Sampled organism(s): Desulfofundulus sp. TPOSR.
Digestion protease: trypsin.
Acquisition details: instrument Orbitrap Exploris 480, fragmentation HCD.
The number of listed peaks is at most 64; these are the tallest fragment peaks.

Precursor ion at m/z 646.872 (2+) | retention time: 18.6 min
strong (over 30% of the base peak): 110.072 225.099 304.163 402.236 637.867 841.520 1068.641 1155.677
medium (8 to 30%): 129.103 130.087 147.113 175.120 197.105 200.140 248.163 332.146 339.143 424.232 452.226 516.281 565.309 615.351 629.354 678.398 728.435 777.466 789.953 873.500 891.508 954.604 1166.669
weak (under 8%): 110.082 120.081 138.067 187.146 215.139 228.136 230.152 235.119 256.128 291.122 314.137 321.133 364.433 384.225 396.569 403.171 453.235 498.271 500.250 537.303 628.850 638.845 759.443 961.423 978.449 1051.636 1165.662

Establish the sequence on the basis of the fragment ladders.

The neutral mass calculated from the precursor m/z 646.872 and charge 2+ is 1291.729 Da.

From a start of water plus a proton (19.018), the y ions read from the C-terminal end:
y1 147.113: +128.095 = K
y2 248.163: +101.050 = T
y4 402.236: +154.073 = maybe G + P; order not shown
y5 516.281: +114.045 = N
y6 615.351: +99.070 = V
y7 728.435: +113.084 = L/I
y8 841.520: +113.085 = L/I
y9 954.604: +113.084 = L/I
y10 1068.641: +114.037 = N
y11 1155.677: +87.036 = S
Gap between the last y ion and the whole peptide (MH+): 137.06 = H

From a start of one proton (1.007), the b ions read from the N-terminal end:
b2 225.099: +224.092 = maybe H + S; order not shown
b3 339.143: +114.044 = N
b4 452.226: +113.083 = L/I
b5 565.309: +113.083 = L/I
b6 678.398: +113.089 = L/I
b7 777.466: +99.068 = V
b8 891.508: +114.042 = N

So far the sequence reads HSNLLLVN<gap 154.073>TK, with masses in place of the unread parts. I and L are not distinguished.

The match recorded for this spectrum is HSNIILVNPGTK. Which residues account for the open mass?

154.073 = PG (calculated 154.074)
The peptide's calculated mass is 1291.725 Da.

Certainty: 0.99
Marked peaks:
110.072  H immonium
129.103  y1-H2O+
130.087  y1-NH3+
147.113  y1+
197.105  a2+
200.140  int. NI-CO
225.099  b2+
228.136  int. NI
230.152  y2-H2O+
248.163  y2+
256.128  int. PGT
321.133  b3-H2O+
339.143  b3+
384.225  y4-H2O+
402.236  y4+
424.232  a4+
452.226  b4+
498.271  y5-H2O+
516.281  y5+
565.309  b5+
615.351  y6+
637.867  precursor-H2O++
678.398  b6+
728.435  y7+
777.466  b7+
841.520  y8+
873.500  b8-H2O+
891.508  b8+
954.604  y9+
1068.641  y10+
1155.677  y11+